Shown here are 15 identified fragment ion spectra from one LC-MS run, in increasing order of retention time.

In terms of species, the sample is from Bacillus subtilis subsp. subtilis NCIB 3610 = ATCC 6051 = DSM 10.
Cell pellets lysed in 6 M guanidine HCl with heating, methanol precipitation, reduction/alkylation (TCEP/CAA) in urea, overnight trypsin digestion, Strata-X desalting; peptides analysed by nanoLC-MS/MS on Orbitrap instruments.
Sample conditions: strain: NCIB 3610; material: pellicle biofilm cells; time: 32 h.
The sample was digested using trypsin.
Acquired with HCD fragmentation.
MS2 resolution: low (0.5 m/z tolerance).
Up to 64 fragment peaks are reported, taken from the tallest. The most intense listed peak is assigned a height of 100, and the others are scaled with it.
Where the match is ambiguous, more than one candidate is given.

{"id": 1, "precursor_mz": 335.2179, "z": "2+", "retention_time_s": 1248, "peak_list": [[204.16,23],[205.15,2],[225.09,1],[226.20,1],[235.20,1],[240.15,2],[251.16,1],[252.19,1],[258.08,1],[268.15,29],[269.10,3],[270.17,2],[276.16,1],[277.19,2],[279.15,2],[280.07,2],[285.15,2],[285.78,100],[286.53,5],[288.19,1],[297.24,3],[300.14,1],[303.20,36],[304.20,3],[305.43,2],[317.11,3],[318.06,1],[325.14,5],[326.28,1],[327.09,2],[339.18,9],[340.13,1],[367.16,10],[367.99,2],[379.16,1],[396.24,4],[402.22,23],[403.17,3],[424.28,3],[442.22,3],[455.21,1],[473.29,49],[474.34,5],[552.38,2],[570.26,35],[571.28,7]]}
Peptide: VPAVVGK
Chance of being right: 99%
Fragment matches: y2 (204.16) | y3 (303.20) | y4 (402.22) | y5 (473.29) | y6 (570.26) | y6^2+ (285.78) | b3 (268.15) | b4 (367.16) | a4 (339.18) | b4 M+1 (367.99) | y4 M+1 (403.17) | y5 M+1 (474.34) | y6 M+1 (571.28)

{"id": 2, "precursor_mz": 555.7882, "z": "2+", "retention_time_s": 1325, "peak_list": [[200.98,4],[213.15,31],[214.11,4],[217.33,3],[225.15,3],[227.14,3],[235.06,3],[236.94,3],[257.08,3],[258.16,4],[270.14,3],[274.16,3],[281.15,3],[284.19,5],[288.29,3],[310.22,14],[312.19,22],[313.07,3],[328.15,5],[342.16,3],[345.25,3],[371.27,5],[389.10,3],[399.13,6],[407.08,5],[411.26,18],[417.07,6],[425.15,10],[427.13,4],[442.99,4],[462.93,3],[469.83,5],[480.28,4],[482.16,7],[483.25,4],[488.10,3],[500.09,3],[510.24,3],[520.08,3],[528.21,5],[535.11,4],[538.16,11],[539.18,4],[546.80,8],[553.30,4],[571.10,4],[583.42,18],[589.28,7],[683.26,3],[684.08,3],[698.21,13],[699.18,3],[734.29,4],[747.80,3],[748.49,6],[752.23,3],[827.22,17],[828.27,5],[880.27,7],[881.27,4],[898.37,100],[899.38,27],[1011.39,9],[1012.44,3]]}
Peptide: VIAEDTATYK
Chance of being right: 99%
Fragment matches: y2 (310.22) | y3 (411.26) | y4 (482.16) | y5 (583.42) | y6 (698.21) | y7 (827.22) | y8 (898.37) | y9 (1011.39) | b2 (213.15) | b3 (284.19) | b5 (528.21) | y8-H2O (880.27) | b5-H2O (510.24) | parent-H2O^2+ (546.80) | y6 M+1 (699.18) | y7 M+1 (828.27) | y8 M+1 (899.38) | y9 M+1 (1012.44)

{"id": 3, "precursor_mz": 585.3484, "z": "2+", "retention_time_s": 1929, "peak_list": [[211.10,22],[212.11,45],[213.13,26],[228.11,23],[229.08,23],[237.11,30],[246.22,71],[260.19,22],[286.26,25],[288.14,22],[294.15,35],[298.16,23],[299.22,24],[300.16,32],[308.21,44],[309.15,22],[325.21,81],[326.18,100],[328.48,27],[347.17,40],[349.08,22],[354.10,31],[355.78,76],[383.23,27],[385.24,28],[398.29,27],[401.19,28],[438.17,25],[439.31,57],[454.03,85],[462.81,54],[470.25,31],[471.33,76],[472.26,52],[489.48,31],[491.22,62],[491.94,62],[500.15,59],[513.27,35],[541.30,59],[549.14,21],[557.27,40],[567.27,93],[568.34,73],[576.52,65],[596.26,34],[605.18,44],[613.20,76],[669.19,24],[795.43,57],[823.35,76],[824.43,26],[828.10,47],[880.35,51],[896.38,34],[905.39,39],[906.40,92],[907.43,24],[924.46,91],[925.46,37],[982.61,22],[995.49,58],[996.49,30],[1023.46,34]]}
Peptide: IDRDLPLTVK
Chance of being right: 99%
Fragment matches: y2 (246.22) | y3 (347.17) | y5 (557.27) | y8^2+ (471.33) | b3 (385.24) | b4 (500.15) | b5 (613.20) | b7 (823.35) | b8 (924.46) | b9 (1023.46) | y2-H2O (228.11) | b2-H2O (211.10) | b8-H2O (906.40) | parent-H2O^2+ (576.52) | b7 M+1 (824.43) | b8 M+1 (925.46)

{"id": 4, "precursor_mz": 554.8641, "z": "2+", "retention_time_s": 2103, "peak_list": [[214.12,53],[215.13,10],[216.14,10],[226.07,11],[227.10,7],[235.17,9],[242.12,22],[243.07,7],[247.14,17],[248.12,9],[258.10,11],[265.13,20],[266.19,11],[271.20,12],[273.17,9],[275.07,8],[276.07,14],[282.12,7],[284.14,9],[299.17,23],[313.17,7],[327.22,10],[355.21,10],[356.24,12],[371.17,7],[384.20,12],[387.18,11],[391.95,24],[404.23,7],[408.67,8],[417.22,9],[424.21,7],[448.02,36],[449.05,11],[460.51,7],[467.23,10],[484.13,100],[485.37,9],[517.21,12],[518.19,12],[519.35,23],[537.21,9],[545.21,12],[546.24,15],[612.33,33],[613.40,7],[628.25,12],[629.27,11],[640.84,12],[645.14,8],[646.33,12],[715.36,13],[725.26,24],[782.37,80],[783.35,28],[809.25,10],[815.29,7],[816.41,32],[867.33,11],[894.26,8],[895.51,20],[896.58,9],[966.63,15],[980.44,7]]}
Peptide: AAALGLKPVLR
Chance of being right: 99%
Fragment matches: y3 (387.18) | y4 (484.13) | y5 (612.33) | y6 (725.26) | y7 (782.37) | y7^2+ (391.95) | y8 (895.51) | y8^2+ (448.02) | y9 (966.63) | y10^2+ (519.35) | b3 (214.12) | b4 (327.22) | b5 (384.20) | b7^2+ (313.17) | y4-NH3 (467.23) | a4 (299.17) | y5 M+1 (613.40) | y7 M+1 (783.35) | y8 M+1 (896.58)

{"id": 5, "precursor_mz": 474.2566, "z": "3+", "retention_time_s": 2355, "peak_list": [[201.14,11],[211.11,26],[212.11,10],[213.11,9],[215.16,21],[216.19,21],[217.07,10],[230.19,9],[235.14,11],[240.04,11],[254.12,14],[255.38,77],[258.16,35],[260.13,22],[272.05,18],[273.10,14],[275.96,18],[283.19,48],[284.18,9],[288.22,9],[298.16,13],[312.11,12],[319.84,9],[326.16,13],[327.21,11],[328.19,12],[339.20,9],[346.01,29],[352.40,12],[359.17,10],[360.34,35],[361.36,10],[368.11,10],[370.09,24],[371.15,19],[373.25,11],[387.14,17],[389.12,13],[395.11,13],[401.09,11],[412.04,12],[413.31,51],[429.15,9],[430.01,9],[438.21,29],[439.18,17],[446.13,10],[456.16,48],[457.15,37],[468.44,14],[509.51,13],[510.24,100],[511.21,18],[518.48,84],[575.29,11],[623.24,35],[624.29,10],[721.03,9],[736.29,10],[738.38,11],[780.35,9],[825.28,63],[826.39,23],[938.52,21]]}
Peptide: GLTNPLSDIPHTR
Chance of being right: 99%
Fragment matches: y4 (510.24) | y5 (623.24) | y6 (738.38) | y7 (825.28) | y8 (938.52) | y9^2+ (518.48) | y10^2+ (575.29) | b3 (272.05) | b9^2+ (456.16) | y3-H2O (395.11) | b3-H2O (254.12) | b4-H2O (368.11) | y2 or y7^3+ (275.96) | y7^2+ or y3 (413.31) | parent-H2O^3+ (468.44) | y4 M+1 (511.21) | y5 M+1 (624.29) | y7 M+1 (826.39)

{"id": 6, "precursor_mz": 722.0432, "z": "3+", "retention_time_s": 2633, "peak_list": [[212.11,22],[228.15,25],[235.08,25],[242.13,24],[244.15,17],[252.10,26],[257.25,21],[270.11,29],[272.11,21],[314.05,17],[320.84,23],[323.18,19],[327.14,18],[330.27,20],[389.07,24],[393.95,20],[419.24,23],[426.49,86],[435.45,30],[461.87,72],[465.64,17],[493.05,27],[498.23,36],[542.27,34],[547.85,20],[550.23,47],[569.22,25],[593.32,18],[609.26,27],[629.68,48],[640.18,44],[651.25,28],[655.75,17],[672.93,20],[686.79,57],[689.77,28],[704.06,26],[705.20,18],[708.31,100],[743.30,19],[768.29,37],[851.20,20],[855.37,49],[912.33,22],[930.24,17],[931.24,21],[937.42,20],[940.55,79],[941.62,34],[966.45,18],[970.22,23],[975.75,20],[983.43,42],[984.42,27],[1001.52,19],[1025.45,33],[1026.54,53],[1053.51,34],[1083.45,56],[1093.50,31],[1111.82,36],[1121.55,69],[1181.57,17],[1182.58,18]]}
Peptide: RLIDAAQTALQQFGTGSSGSR
Chance of being right: 99%
Fragment matches: y5 (493.05) | y6 (550.23) | y7 (651.25) | y8 (708.31) | y9 (855.37) | y10 (983.43) | b2 (270.11) | b4 (498.23) | b5 (569.22) | b6^2+ (320.84) | b7 (768.29) | b8^2+ (435.45) | b9 (940.55) | b10 (1053.51) | b11 (1181.57) | b2-H2O (252.10) | a2 (242.13) | b9 M+1 (941.62) | y10 M+1 (984.42)

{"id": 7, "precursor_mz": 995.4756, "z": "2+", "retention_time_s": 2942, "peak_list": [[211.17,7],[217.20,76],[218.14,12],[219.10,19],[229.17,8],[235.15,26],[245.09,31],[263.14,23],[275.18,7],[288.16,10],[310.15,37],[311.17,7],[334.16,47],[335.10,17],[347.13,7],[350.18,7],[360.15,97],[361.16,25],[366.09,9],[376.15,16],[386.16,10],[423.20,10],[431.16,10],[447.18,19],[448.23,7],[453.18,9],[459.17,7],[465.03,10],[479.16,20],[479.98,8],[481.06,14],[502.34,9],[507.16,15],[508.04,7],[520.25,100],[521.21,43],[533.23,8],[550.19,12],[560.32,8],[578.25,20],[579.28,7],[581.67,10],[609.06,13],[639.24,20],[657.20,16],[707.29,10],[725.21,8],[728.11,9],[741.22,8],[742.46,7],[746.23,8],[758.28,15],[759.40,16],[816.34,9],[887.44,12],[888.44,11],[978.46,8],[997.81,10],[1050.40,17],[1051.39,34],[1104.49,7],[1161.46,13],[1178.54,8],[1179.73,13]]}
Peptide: MLDFAFSQYETHPLYK
Chance of being right: 99%
Fragment matches: y2 (310.15) | y3 (423.20) | y4 (520.25) | y5 (657.20) | y6 (758.28) | y7 (887.44) | y8 (1050.40) | y9 (1178.54) | b2 (245.09) | b3 (360.15) | b4 (507.16) | b5 (578.25) | b6 (725.21) | y5-H2O (639.24) | y6-NH3 (741.22) | y9-NH3 (1161.46) | b5-H2O (560.32) | b6-H2O (707.29) | a2 (217.20) | a4 (479.16) | a5 (550.19) | b3 M+1 (361.16) | y4 M+1 (521.21) | b5 M+1 (579.28)

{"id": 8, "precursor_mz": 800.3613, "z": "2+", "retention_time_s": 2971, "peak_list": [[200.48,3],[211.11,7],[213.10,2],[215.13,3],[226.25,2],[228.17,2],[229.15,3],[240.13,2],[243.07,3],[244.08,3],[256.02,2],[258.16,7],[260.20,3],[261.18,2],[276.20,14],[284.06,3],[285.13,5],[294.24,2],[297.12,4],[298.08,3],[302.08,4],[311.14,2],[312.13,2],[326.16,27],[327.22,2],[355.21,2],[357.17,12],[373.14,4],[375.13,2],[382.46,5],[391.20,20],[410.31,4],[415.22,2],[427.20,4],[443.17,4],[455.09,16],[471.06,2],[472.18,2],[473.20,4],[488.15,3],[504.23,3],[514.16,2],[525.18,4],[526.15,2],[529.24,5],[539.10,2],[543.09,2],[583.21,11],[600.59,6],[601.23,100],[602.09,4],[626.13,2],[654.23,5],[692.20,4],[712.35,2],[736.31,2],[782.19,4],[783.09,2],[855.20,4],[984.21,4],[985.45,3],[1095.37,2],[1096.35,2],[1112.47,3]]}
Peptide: WDWQEYYGDPLK
Chance of being right: 90%
Fragment matches: y2 (260.20) | y3 (357.17) | y5 (529.24) | y6 (692.20) | y7 (855.20) | y9 (1112.47) | b2 (302.08) | b3 (488.15) | y2-NH3 (243.07) | y4-NH3 (455.09) | y9-NH3 (1095.37) | b2-H2O (284.06)

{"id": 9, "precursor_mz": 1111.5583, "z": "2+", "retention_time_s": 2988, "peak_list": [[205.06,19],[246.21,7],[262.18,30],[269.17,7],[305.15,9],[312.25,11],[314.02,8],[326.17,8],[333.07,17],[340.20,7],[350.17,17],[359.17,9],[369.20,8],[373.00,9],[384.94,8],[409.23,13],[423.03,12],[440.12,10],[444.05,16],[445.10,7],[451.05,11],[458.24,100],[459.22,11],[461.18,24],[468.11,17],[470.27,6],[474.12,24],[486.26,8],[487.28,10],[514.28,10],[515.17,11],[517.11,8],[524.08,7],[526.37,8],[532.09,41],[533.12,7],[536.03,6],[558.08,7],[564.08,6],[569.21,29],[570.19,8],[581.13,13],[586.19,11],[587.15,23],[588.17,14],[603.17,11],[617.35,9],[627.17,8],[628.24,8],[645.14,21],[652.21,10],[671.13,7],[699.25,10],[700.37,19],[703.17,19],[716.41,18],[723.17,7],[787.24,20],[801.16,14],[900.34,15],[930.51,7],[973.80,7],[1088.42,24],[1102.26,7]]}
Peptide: M[+15.9949]GGAQAIAALAYGTETIEPVDK
Chance of being right: 99%
Fragment matches: y4 (458.24) | y5 (587.15) | y6 (700.37) | y7 (801.16) | y8 (930.51) | y10 (1088.42) | b2 (205.06) | b4 (333.07) | b5 (461.18) | b6 (532.09) | b7 (645.14) | b8 (716.41) | b9 (787.24) | b10 (900.34) | y4-H2O (440.12) | y5-H2O (569.21) | b5-NH3 (444.05) | b6-H2O (514.28) | b6-NH3 (515.17) | b7-H2O (627.17) | b7-NH3 (628.24) | b8-NH3 (699.25) | a4 (305.15) | y2 or b3 (262.18) | a7 or y11-H2O^2+ (617.35) | y4 M+1 (459.22) | b6 M+1 (533.12)

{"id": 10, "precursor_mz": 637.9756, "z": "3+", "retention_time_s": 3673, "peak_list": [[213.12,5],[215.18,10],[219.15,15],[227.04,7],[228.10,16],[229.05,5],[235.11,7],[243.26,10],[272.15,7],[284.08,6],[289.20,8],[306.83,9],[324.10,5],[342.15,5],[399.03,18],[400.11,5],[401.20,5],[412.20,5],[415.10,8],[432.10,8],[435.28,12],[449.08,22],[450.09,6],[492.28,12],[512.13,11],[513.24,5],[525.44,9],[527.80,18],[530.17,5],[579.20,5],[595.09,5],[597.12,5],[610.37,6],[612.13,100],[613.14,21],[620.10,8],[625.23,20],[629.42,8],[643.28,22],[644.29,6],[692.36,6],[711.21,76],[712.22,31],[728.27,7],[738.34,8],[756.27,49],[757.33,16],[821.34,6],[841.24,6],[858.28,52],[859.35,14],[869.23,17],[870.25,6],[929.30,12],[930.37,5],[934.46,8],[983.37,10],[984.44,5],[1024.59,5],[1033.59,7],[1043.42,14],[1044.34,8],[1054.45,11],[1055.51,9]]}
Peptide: MPDADLLINAFVYC[+57.0215]NR
Chance of being right: 99%
Fragment matches: y2 (289.20) | y3 (449.08) | y4 (612.13) | y5 (711.21) | y6 (858.28) | y7 (929.30) | y8 (1043.42) | b4 (415.10) | b5 (530.17) | b6 (643.28) | b7 (756.27) | b8^2+ (435.28) | b9 (983.37) | b9^2+ (492.28) | b10 (1054.45) | b10^2+ (527.80) | y3-NH3 (432.10) | y4-NH3 (595.09) | y6-NH3 (841.24) | b5-H2O (512.13) | b6-H2O (625.23) | b7-H2O (738.34) | a7 (728.27) | b15^2+ or b8 (869.23) | y3 M+1 (450.09) | b5-H2O M+1 (513.24) | y4 M+1 (613.14) | b6 M+1 (644.29) | y5 M+1 (712.22) | b7 M+1 (757.33) | y6 M+1 (859.35) | y7 M+1 (930.37) | b9 M+1 (984.44) | y8 M+1 (1044.34) | b10 M+1 (1055.51)

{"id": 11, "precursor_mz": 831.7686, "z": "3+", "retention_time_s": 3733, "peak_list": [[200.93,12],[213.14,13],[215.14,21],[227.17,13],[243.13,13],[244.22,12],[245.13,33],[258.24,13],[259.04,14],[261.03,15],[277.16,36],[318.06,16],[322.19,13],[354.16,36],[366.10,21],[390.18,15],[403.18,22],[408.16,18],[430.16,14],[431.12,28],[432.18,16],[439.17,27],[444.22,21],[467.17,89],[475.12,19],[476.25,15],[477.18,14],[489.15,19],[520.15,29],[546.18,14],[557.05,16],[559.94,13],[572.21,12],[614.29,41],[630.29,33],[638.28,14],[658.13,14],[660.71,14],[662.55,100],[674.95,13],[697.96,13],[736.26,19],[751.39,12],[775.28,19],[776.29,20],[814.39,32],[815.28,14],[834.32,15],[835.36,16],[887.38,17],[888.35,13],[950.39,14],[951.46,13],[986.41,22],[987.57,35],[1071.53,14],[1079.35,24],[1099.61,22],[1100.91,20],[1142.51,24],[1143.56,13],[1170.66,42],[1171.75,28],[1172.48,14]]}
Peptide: ELPRPFFVLAPM[+15.9949]EDVTDVVFR
Chance of being right: 99%
Fragment matches: y2 (322.19) | y4 (520.15) | y6 (736.26) | y7 (835.36) | y8 (950.39) | y9 (1079.35) | y11^2+ (662.55) | y12^2+ (697.96) | b2 (243.13) | b7 (887.38) | b7^2+ (444.22) | b8 (986.41) | b9 (1099.61) | b10 (1170.66) | b17^2+ (987.57) | y3-H2O (403.18) | b10 M+1 (1171.75)

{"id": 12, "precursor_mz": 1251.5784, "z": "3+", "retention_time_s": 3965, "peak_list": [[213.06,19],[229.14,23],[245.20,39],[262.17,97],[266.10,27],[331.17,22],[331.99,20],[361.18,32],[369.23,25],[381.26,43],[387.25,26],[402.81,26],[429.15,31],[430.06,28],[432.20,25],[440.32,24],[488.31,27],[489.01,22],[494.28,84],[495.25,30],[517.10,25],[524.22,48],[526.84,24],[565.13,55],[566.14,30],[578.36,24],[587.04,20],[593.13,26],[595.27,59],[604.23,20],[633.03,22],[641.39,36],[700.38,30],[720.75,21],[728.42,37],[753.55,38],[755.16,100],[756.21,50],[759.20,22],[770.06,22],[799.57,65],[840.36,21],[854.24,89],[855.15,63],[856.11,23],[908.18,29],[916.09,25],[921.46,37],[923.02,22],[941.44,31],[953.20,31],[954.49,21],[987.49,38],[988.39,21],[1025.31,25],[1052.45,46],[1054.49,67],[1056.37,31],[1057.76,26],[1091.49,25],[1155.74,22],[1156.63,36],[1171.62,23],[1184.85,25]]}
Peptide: YAPPADIAGMSVIGSDEVGTGDYFGPMTVVC[+57.0215]AYVDK
Chance of being right: 90%
Fragment matches: y2 (262.17) | y3 (361.18) | y4 (524.22) | y5 (595.27) | y6 (755.16) | y7 (854.24) | y8 (953.20) | y9 (1054.49) | b4 (429.15) | b7 (728.42) | b10 (987.49) | b19^2+ (916.09) | b22^2+ (1052.45) | y6 M+1 (756.21) | y7 M+1 (855.15) | b10 M+1 (988.39)

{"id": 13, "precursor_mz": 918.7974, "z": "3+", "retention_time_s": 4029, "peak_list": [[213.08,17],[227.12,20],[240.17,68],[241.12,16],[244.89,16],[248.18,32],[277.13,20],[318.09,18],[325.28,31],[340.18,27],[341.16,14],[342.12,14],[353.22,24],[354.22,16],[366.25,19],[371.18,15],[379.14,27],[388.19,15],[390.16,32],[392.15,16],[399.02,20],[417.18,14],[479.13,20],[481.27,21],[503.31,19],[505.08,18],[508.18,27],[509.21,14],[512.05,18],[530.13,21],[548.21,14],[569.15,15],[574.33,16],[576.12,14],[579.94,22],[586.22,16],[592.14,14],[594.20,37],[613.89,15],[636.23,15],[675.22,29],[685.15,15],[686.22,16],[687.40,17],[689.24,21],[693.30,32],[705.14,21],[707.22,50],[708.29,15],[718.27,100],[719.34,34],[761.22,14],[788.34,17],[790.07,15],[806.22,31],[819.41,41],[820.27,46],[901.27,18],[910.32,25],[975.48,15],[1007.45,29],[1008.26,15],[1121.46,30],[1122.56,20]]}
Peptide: LVDSDYLLPAALGGFTNGMTPLEMTK
Chance of being right: 90%
Fragment matches: y2 (248.18) | y3 (379.14) | y4 (508.18) | y6 (718.27) | y7 (819.41) | y9 (1007.45) | y10 (1121.46) | y19^2+ (975.48) | b2 (213.08) | b5 (530.13) | b7 (806.22) | b6-H2O (675.22) | b7-H2O (788.34) | b6 or b14^2+ (693.30) | y6 M+1 (719.34) | y9 M+1 (1008.26) | y10 M+1 (1122.56)

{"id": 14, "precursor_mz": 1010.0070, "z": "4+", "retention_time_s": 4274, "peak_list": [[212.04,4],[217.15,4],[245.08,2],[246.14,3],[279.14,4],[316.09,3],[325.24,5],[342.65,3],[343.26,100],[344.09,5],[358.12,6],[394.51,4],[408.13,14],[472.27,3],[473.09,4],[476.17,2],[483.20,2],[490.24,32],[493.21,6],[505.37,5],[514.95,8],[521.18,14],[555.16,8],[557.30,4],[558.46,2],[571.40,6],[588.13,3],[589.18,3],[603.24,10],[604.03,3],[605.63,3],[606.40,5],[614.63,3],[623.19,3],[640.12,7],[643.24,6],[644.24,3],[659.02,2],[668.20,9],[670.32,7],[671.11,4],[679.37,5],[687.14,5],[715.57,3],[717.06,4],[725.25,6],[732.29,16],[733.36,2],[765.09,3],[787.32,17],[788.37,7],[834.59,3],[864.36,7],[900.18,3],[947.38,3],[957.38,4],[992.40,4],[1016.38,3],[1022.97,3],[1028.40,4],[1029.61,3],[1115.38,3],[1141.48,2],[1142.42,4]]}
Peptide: LGPYHM[+15.9949]IEALSEVPIFDDVFLSVYPNSSLPSLEEGR
Chance of being right: 90%
Fragment matches: y4 (490.24) | y5 (603.24) | y7 (787.32) | b8 (957.38) | b9 (1028.40) | b10 (1141.48) | y3-H2O (343.26) | y7 M+1 (788.37)

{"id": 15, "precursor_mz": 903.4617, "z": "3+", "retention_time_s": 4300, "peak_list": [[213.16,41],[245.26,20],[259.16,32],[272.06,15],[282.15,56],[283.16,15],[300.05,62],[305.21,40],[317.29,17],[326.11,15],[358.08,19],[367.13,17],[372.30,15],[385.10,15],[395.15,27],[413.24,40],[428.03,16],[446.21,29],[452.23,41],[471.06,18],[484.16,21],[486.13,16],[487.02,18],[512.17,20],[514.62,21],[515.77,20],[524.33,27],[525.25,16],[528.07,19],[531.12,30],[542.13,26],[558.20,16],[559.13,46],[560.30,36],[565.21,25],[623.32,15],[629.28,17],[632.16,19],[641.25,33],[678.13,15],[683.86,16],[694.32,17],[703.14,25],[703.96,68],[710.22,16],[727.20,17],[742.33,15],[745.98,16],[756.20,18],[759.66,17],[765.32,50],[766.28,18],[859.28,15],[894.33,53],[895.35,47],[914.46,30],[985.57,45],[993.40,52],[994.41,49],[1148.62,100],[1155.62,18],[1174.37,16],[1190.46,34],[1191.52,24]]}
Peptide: SGGPFISQNC[+57.0215]AALPDSLVESILFGTK
Chance of being right: 90%
Fragment matches: y3 (305.21) | y4 (452.23) | y5 (565.21) | y6 (678.13) | y7 (765.32) | y8 (894.33) | y9 (993.40) | b5 (446.21) | b6 (559.13) | b12 (1190.46) | b5-H2O (428.03) | b8-H2O (756.20) | y7 M+1 (766.28) | b12 M+1 (1191.52)